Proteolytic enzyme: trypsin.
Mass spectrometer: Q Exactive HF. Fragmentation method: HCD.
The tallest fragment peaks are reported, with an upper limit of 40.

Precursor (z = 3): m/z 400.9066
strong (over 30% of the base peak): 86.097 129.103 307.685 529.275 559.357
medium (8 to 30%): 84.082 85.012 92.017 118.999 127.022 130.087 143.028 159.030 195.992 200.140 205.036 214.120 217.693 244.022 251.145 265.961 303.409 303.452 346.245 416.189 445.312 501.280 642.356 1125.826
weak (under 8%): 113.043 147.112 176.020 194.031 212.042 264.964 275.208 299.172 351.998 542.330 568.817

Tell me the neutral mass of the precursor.
1199.698 Da; that is (m/z − 1.00728) times 3.

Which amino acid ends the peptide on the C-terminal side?
Lysine, written K.

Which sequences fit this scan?
SGRDLINVAKK [confident]

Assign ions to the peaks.
86.097 immonium L/I, 529.275 b5, 129.103 y1-18, 559.357 y5, 416.189 b4, 84.082 immonium K-17, 200.140 int(AK), 642.356 b6, 130.087 y1-17, 346.245 y3, 501.280 a5, 445.312 y4, 214.120 int(NV), 542.330 y5-17, 275.208 y2, 147.112 y1

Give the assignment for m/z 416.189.
m/z 416.189, ion b4, the first 4 residues (SGRD), charge 1+.